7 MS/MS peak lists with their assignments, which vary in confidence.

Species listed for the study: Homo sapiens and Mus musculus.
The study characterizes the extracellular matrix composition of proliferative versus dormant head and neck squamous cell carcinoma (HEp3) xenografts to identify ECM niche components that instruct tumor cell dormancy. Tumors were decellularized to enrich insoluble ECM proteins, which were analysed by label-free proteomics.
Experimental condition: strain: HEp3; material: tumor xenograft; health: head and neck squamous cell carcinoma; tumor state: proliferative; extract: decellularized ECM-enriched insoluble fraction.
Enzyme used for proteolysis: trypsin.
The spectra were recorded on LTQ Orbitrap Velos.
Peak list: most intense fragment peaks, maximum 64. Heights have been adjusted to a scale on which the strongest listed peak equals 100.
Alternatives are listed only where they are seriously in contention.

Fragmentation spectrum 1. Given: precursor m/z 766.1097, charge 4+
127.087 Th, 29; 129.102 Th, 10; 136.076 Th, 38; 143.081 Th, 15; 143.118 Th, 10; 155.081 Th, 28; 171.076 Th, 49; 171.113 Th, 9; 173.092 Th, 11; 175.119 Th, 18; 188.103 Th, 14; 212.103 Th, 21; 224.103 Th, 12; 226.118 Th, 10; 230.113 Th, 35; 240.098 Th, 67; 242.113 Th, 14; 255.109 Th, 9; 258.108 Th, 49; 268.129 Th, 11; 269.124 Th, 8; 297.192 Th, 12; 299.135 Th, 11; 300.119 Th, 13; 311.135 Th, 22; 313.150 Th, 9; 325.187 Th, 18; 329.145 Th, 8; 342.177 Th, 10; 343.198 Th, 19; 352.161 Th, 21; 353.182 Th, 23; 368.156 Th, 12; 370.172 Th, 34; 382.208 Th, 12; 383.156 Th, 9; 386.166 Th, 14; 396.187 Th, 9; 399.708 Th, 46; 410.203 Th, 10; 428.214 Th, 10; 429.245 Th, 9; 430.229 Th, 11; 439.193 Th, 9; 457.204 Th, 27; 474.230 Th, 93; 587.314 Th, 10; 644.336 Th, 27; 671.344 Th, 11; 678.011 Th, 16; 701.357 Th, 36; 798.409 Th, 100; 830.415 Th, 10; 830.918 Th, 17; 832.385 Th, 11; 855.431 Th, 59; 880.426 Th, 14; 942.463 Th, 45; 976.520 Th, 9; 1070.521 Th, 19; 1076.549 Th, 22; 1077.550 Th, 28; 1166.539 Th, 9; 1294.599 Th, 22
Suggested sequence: GPSGAP[Oxidation]GPDGNKGEAGAVGAP[Oxidation]GSAGASGPGGLP[Oxidation]GER
Match probability: 30%
Not ruled out: something unlisted - 70%
Fragment assignments:
  127.087 a2
  143.081 int P[Oxidation]G-CO
  143.118 int AV-CO
  155.081 b2
  171.076 int P[Oxidation]G
  171.113 int AV
  175.119 y1
  212.103 int GPG
  224.103 b3-H2O
  240.098 int GEA-H2O
  242.113 b3
  258.108 int GEA
  268.129 int P[Oxidation]GP
  269.124 int GPGG
  299.135 b4
  300.119 int P[Oxidation]GE
  313.150 int PSGA
  325.187 int PGGL
  329.145 int SGAP[Oxidation]
  342.177 y7-H2O++
  352.161 b5-H2O
  370.172 b5
  383.156 int P[Oxidation]GPD
  386.166 int P[Oxidation]GSAG
  399.708 y8++
  457.204 y4-NH3
  474.230 y4
  587.314 y5
  644.336 y6
  701.357 y7
  798.409 y8
  832.385 b20++
  855.431 y9
  942.463 y10
  1070.521 y12
  1294.599 b32++

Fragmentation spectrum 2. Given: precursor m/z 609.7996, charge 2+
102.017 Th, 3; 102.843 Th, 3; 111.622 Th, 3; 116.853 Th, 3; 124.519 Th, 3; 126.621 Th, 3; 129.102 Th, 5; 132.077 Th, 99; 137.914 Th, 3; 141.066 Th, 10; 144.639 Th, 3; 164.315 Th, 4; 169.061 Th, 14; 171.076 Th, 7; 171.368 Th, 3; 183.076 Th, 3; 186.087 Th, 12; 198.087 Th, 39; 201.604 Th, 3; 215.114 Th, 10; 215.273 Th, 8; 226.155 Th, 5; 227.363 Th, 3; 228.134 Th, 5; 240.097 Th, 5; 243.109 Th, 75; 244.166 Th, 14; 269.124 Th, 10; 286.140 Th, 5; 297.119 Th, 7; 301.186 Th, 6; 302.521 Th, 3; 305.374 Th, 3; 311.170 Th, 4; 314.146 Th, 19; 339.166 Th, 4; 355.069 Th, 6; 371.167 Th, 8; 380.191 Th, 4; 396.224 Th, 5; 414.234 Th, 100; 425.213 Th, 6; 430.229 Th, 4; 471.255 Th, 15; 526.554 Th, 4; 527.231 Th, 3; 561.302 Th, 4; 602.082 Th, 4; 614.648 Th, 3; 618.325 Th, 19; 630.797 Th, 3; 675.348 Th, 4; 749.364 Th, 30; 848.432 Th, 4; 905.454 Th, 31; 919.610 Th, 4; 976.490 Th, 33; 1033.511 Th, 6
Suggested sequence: [Carbamidomethyl]-GQAGVMGFP[Oxidation]GPK
Match probability: 75%
Not ruled out: something unlisted - 25%
Fragment assignments:
  129.102 y1-H2O
  171.076 int P[Oxidation]G
  215.114 a2
  226.155 y2-H2O
  228.134 int AGV
  243.109 b2
  244.166 y2
  297.119 b3-NH3
  301.186 y3
  314.146 b3
  371.167 b4
  396.224 y4-H2O
  414.234 y4
  561.302 y5
  618.325 y6
  749.364 y7
  848.432 y8
  905.454 y9
  976.490 y10

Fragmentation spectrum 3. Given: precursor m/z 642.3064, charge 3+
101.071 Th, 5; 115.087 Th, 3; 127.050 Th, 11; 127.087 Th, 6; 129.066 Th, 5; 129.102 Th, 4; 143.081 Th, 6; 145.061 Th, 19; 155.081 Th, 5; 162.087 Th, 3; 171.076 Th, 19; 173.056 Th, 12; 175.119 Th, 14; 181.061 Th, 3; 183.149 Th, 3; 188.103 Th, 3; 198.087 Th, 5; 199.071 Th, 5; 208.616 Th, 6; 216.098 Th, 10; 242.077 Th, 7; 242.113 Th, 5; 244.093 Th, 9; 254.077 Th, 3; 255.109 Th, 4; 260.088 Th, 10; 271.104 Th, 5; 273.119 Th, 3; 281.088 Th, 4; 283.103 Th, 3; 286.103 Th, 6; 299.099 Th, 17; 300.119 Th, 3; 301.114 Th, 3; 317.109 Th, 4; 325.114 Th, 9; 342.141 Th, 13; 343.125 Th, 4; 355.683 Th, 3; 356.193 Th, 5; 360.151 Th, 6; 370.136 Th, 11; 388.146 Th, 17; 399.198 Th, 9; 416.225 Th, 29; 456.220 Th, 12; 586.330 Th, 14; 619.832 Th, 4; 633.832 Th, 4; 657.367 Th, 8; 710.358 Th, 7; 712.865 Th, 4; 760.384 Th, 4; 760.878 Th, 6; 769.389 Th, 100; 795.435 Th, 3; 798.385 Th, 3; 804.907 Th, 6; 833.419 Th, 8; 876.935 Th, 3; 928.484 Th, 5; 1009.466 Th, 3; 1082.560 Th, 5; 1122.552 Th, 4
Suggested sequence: GDSGAP[Oxidation]GERGPP[Oxidation]GTAGIP[Oxidation]GAR
Match probability: 75%
Not ruled out: something unlisted - 25%
Fragment assignments:
  101.071 int GA-CO
  127.087 int GP-CO
  129.066 int GA
  143.081 int P[Oxidation]G-CO
  145.061 a2
  155.081 int GP
  171.076 int P[Oxidation]G
  173.056 b2
  175.119 y1
  198.087 int SGA-H2O
  208.616 y4++
  216.098 int SGA
  242.077 b3-H2O
  242.113 int GAP[Oxidation]
  260.088 b3
  299.099 b4-H2O
  300.119 int P[Oxidation]GE
  317.109 b4
  360.151 a5
  370.136 b5-H2O
  388.146 b5
  399.198 y4-NH3
  416.225 y4
  456.220 int P[Oxidation]GER
  586.330 y6
  619.832 y13++
  657.367 y7
  712.865 y15++
  760.384 y16-H2O++
  760.878 y16-NH3++
  769.389 y16++
  804.907 y17++
  833.419 y18++
  876.935 y19++
  928.484 y10
  1082.560 y12

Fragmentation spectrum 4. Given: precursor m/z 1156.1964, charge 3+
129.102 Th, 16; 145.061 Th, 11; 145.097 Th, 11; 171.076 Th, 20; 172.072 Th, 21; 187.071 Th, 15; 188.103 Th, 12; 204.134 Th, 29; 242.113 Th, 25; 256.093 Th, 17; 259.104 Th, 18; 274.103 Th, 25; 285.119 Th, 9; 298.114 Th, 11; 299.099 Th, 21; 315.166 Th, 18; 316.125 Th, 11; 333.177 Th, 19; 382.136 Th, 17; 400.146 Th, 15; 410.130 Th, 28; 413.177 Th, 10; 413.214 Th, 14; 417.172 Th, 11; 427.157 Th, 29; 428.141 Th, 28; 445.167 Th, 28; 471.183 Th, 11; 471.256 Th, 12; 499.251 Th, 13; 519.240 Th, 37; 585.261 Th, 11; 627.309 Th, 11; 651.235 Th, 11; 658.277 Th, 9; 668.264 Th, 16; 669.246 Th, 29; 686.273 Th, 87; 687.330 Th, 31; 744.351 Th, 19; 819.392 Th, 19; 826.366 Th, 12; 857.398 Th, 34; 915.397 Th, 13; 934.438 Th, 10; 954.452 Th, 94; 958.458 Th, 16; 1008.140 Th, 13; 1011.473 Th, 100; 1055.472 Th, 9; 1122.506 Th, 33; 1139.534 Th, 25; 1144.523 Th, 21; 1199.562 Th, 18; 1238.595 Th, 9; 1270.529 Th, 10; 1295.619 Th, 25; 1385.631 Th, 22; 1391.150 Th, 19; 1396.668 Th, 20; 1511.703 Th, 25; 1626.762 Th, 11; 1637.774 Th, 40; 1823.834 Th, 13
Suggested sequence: unassigned

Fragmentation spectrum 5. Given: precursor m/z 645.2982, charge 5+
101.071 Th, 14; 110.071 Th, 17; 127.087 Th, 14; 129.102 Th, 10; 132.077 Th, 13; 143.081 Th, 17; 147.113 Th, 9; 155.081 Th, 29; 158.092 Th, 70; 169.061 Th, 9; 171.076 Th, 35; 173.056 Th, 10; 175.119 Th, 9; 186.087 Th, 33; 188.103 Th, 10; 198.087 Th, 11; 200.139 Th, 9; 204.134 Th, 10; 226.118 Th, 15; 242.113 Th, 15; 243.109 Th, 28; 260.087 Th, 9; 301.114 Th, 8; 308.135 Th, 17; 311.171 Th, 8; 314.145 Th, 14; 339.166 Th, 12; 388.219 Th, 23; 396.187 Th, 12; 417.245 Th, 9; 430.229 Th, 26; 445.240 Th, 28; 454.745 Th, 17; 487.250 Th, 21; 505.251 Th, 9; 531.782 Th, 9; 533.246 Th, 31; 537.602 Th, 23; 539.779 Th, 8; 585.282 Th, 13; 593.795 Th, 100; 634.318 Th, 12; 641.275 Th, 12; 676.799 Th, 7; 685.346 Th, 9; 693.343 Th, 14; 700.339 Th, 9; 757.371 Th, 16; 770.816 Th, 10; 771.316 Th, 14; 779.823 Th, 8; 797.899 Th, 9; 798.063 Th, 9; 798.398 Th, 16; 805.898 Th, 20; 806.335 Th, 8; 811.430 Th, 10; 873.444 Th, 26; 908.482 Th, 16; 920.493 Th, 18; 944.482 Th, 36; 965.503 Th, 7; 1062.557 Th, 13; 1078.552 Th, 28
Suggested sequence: DGSPGGKGDRGENGSP[Oxidation]GAPGAP[Oxidation]GHP[Oxidation]GPP[Oxidation]GPVGPSGK
Match probability: 15%
Not ruled out: DGSP[Oxidation]GGKGDRGENGSPGAPGAP[Oxidation]GHP[Oxidation]GPP[Oxidation]GPVGPSGK - 10%; something unlisted - 75%
Same sequence; the site is what is uncertain.
Fragment assignments (first sequence):
  110.071 H immonium
  129.102 y1-H2O
  147.113 y1
  173.056 b2
  204.134 y2
  226.118 int GAP
  242.113 int GSP
  260.087 b3
  301.114 int GEN
  308.135 int P[Oxidation]GH
  311.171 int GPVG
  339.166 int P[Oxidation]GAP
  388.219 y4
  396.187 int P[Oxidation]GAPG
  445.240 y5
  454.745 y10++
  505.251 y17+++
  533.246 int PGAP[Oxidation]GH
  537.602 y18+++
  539.779 y12++
  693.343 y15++
  757.371 y17++
  805.898 y18++
  811.430 y9
  908.482 y10
  965.503 y11
  1078.552 y12

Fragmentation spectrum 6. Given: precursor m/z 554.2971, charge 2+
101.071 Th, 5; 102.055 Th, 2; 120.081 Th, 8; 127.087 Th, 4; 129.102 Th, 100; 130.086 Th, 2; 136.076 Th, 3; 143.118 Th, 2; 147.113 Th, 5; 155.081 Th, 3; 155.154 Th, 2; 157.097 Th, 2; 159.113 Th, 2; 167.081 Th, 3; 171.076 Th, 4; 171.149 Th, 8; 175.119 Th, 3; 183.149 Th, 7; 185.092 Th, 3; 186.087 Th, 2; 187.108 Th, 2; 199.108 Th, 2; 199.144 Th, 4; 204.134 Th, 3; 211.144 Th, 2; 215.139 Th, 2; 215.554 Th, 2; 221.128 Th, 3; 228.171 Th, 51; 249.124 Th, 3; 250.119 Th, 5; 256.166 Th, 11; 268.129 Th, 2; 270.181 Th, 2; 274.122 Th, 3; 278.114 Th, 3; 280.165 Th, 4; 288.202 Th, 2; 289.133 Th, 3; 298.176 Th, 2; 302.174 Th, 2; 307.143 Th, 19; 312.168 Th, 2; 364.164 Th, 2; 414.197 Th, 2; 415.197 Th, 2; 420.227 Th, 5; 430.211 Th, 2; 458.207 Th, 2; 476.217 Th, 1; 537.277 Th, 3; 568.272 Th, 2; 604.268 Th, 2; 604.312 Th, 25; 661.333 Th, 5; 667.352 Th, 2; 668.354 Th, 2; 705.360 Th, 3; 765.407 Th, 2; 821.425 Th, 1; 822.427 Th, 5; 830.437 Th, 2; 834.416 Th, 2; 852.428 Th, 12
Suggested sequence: [Carbamidomethyl]-VVFTPSIC[Carbamidomethyl]K
Match probability: 90%
Calculated mass: 1106.5794 Da
Fragment assignments:
  120.081 F immonium
  129.102 a1
  130.086 y1-NH3
  147.113 y1
  157.097 b1
  167.081 int PS-H2O
  185.092 int PS
  199.108 int TP
  221.128 int FT-CO
  228.171 a2
  249.124 int FT
  256.166 b2
  274.122 int IC[Carbamidomethyl]
  280.165 int PSI-H2O
  289.133 y2-H2O
  298.176 int PSI
  307.143 y2
  420.227 y3
  458.207 int PSIC[Carbamidomethyl]
  604.312 y5
  705.360 y6
  834.416 y7-H2O
  852.428 y7

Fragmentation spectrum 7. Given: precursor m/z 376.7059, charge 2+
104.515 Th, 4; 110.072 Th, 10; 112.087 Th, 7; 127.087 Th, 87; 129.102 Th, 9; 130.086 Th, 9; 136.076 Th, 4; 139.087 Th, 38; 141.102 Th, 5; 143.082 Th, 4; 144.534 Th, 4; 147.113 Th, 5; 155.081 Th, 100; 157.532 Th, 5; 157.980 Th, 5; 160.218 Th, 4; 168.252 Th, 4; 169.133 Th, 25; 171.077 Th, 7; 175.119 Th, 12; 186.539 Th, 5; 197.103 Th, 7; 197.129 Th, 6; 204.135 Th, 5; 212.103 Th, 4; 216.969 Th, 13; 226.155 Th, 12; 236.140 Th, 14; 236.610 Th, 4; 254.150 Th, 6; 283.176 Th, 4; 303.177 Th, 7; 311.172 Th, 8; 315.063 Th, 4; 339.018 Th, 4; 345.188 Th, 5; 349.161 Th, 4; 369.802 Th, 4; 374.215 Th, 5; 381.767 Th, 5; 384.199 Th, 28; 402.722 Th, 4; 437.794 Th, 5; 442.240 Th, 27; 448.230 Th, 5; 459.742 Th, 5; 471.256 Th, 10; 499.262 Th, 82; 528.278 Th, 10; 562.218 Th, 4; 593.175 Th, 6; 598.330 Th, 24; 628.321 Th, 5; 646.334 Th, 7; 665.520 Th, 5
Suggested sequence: GPVGPP[Oxidation]GR
Match probability: 65%
Not ruled out: something unlisted - 35%
Fragment assignments:
  112.087 R-NH3 immonium
  127.087 a2
  143.082 int P[Oxidation]G-CO
  155.081 b2
  169.133 int PV-CO
  171.077 int P[Oxidation]G
  175.119 y1
  197.129 int PV
  226.155 a3
  236.140 b3-H2O
  254.150 b3
  283.176 a4
  311.172 b4
  345.188 y3
  442.240 y4
  499.262 y5
  598.330 y6